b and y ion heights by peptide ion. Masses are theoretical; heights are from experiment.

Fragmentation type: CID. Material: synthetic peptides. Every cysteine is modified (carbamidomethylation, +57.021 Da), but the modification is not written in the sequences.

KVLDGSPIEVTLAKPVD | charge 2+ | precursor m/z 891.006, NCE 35
#1 330.166(40) y3
#2 341.255(5) b3
#3 456.282(44) b4
#4 458.261(23) y4
#5 470.261(3) b9++
#6 486.274(2) y9++
#7 513.303(5) b5
#8 519.795(3) b10++
#9 529.298(14) y5
#10 570.319(6) b11++
#11 591.342(2) y11++
#12 600.335(26) b6
#13 626.861(3) b12++
#14 634.858(2) y12++
#15 642.382(14) y6
#16 662.380(3) b13++
#17 663.369(3) y13++
#18 697.388(2) b7
#19 726.427(5) b14++
#20 743.430(30) y7
#21 774.953(18) b15++
#22 777.425(9) y15++
#23 810.472(46) b8
#24 824.488(90) b16++
#25 826.959(7) y16++
#26 842.498(16) y8
#27 939.515(20) b9
#28 971.541(12) y9
#29 1038.583(40) b10
#30 1084.625(3) y10
#31 1139.631(22) b11
#32 1181.678(62) y11
#33 1252.715(46) b12
#34 1268.710(11) y12
#35 1323.752(100) b13
#36 1325.731(83) y13
#37 1440.758(17) y14
#38 1451.847(99) b14
#39 1548.900(1) b15
#40 1553.842(15) y15
#41 1652.911(29) y16

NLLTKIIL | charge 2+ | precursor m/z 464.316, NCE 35
#1 132.102(1) y1
#2 228.134(35) b2
#3 245.186(9) y2
#4 294.210(1) y5++
#5 341.218(30) b3
#6 342.226(6) b6++
#7 350.752(1) y6++
#8 358.270(1) y3
#9 398.768(16) b7++
#10 407.294(2) y7++
#11 442.266(5) b4
#12 486.365(6) y4
#13 570.361(3) b5
#14 587.413(52) y5
#15 683.445(19) b6
#16 700.497(100) y6
#17 796.529(34) b7
#18 813.581(1) y7

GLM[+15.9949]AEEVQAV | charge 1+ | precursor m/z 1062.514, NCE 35
#1 317.182(1) y3
#2 318.148(1) b3
#3 389.185(1) b4
#4 416.250(1) y4
#5 518.228(4) b5
#6 545.293(2) y5
#7 647.271(10) b6
#8 674.336(1) y6
#9 745.373(3) y7
#10 746.339(41) b7
#11 874.398(32) b8
#12 892.408(2) y8
#13 945.435(100) b9
#14 1005.492(1) y9

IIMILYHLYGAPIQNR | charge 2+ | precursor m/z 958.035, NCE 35
#1 289.162(1) y2
#2 358.216(13) b3
#3 417.220(6) y3
#4 471.300(14) b4
#5 499.299(1) b8++
#6 530.305(1) y4
#7 584.384(10) b5
#8 584.815(10) y10++
#9 609.341(1) b10++
#10 627.357(69) y5
#11 644.860(1) b11++
#12 666.346(6) y11++
#13 693.386(1) b12++
#14 698.394(25) y6
#15 722.888(7) y12++
#16 747.447(15) b6
#17 755.416(77) y7
#18 779.430(11) y13++
#19 844.951(24) y14++
#20 884.506(41) b7
#21 901.493(5) y15++
#22 918.479(100) y8
#23 997.590(54) b8
#24 1031.563(63) y9
#25 1160.654(40) b9
#26 1168.622(74) y10
#27 1217.675(19) b10
#28 1288.712(47) b11
#29 1331.686(56) y11
#30 1444.770(19) y12
#31 1498.849(3) b13
#32 1557.854(2) y13
#33 1626.908(3) b14
#34 1688.894(2) y14
#35 1740.951(2) b15

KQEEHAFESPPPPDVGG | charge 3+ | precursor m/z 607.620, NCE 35
#1 232.129(3) y3
#2 257.161(1) b2
#3 258.127(1) b4++
#4 326.656(1) b5++
#5 347.156(1) y4
#6 362.175(1) b6++
#7 386.203(1) b3
#8 435.709(1) b7++
#9 444.209(3) y5
#10 500.230(5) b8++
#11 515.246(3) b4
#12 541.262(6) y6
#13 543.746(7) b9++
#14 592.273(4) b10++
#15 638.314(2) y7
#16 640.799(17) b11++
#17 652.305(1) b5
#18 689.325(18) b12++
#19 718.328(1) y14++
#20 723.342(1) b6
#21 735.367(4) y8
#22 737.852(3) b13++
#23 795.365(100) b14++
#24 822.399(1) y9
#25 844.899(68) b15++
#26 846.879(5) y16++
#27 870.410(1) b7
#28 873.410(2) b16++
#29 951.442(1) y10
#30 999.453(1) b8
#31 1086.485(1) b9
#32 1098.510(1) y11
#33 1169.547(1) y12
#34 1183.538(1) b10
#35 1280.591(1) b11
#36 1306.606(1) y13
#37 1435.649(1) y14

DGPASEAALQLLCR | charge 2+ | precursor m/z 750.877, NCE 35
#1 270.108(2) b3
#2 335.150(80) y2
#3 341.146(6) b4
#4 428.178(8) b5
#5 437.252(1) y7++
#6 448.234(62) y3
#7 537.292(1) y9++
#8 557.220(19) b6
#9 561.318(93) y4
#10 580.808(1) y10++
#11 616.327(1) y11++
#12 628.257(25) b7
#13 664.853(34) y12++
#14 689.376(100) y5
#15 693.364(9) y13++
#16 699.294(39) b8
#17 802.460(69) y6
#18 812.378(63) b9
#19 873.497(55) y7
#20 940.437(56) b10
#21 944.535(59) y8
#22 1053.521(60) b11
#23 1073.577(36) y9
#24 1160.609(26) y10
#25 1166.605(94) b12
#26 1231.646(2) y11
#27 1326.636(22) b13
#28 1328.699(1) y12

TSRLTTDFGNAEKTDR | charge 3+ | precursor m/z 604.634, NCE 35
#1 173.098(1) b3++
#2 175.119(5) y1
#3 189.087(1) b2
#4 196.100(1) y3++
#5 260.148(3) y4++
#6 280.164(1) b5++
#7 290.146(3) y2
#8 324.669(1) y5++
#9 345.188(4) b3
#10 360.188(7) y6++
#11 388.201(2) b7++
#12 391.194(21) y3
#13 417.209(7) y7++
#14 445.720(10) y8++
#15 458.272(2) b4
#16 461.735(1) b8++
#17 547.267(4) b10++
#18 559.320(5) b5
#19 576.768(2) y10++
#20 582.786(4) b11++
#21 627.291(3) y11++
#22 647.307(2) b12++
#23 648.331(26) y5
#24 660.367(4) b6
#25 677.815(4) y12++
#26 711.355(1) b13++
#27 719.368(16) y6
#28 734.357(7) y13++
#29 761.878(4) b14++
#30 775.394(100) b7
#31 812.408(1) y14++
#32 819.392(29) b15++
#33 833.411(8) y7
#34 890.433(11) y8
#35 922.463(10) b8
#36 979.484(11) b9
#37 1037.501(2) y9
#38 1093.527(5) b10
#39 1152.528(1) y10
#40 1164.564(3) b11
#41 1253.576(1) y11
#42 1293.607(5) b12
#43 1354.623(1) y12